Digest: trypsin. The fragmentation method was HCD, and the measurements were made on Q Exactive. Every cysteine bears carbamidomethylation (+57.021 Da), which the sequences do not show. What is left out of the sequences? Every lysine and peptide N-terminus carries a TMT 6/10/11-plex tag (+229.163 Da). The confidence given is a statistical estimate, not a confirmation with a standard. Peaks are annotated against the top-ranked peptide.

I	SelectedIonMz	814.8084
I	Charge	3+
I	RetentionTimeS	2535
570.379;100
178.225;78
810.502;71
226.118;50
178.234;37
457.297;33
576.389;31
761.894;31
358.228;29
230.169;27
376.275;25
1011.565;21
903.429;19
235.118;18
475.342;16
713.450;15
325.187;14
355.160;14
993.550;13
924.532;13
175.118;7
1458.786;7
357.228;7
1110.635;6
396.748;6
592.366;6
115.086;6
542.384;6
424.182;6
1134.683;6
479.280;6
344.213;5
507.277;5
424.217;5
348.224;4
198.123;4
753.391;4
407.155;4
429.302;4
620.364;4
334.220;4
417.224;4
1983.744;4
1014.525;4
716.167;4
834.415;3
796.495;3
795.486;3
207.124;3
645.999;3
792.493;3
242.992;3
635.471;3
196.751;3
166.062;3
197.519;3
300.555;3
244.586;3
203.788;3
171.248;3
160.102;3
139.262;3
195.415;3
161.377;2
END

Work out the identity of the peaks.
PQ-CO internal: 198.123
PH-CO internal: 207.124
PQ internal: 226.118
whole tag: 230.169
PH internal: 235.118
PQV internal: 325.187
y4-H2O++: 348.224
PQE internal: 355.160
y4++: 357.228
b1: 358.228
y1: 376.275
y5-H2O++: 396.748
PTPQ internal: 424.217
a2: 429.302
b2: 457.297
y2: 475.342
a3: 542.384
b3: 570.379
y3: 576.389
y4: 713.450
y5-H2O: 792.493
b5: 795.486
b5 13C: 796.495
y5: 810.502
b6: 924.532
b7: 1011.565
b8: 1110.635
y8: 1134.683

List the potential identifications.
QVLPQESVPTPQVPHTVK, 99%

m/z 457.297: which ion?
m/z 457.297 is assigned as b2, that is, the first 2 residues (QV), charge 1+.